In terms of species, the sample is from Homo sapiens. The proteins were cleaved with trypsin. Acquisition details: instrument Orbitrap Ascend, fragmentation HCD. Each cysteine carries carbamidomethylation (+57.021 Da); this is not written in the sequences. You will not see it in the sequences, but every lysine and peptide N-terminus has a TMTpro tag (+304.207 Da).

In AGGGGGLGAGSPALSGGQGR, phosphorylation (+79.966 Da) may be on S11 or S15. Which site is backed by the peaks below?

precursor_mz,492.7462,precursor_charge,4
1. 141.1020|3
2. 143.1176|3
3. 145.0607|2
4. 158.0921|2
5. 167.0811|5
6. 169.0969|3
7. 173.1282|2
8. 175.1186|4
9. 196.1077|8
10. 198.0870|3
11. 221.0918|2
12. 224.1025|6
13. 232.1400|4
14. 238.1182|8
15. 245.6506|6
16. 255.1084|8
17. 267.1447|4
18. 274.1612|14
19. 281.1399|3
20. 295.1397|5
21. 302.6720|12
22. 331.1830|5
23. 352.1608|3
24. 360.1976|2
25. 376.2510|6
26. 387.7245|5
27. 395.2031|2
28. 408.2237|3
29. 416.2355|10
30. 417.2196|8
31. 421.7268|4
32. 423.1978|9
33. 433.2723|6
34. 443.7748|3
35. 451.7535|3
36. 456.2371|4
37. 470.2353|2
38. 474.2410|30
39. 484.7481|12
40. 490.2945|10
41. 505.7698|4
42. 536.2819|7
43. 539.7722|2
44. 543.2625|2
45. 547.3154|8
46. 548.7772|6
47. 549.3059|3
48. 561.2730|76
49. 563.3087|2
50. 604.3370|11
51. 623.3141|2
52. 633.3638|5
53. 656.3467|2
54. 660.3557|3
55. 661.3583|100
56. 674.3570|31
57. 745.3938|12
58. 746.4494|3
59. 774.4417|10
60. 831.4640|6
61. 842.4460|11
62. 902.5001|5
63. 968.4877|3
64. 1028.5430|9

AGGGGGLGAGS[Phospho]PALSGGQGR, with S11 as the site. Judged by y6 at 561.2730, y7 at 674.3570 and y8 at 745.3938, the fit is to S11 and not to S15.

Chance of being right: 99%
Annotation:
  175.1186 y1
  232.1400 y2
  360.1976 y3
  417.2196 y4
  474.2410 y5
  561.2730 y6
  281.1399 y6^2+
  674.3570 y7
  745.3938 y8
  842.4460 y9
  421.7268 y9^2+
  376.2510 b1
  433.2723 b2
  490.2945 b3
  547.3154 b4
  604.3370 b5
  661.3583 b6
  774.4417 b7
  831.4640 b8
  902.5001 b9
  158.0921 y1-17
  543.2625 y6-18
  656.3467 y7-18
  456.2371 y10-98^2+
  968.4877 y11-98
  484.7481 y11-98^2+
  548.7772 y13-98^2+
  1028.5430 b11-98
  633.3638 a6
  746.4494 a7
  141.1020 int. PA-28
  145.0607 int. SG
  169.0969 int. PA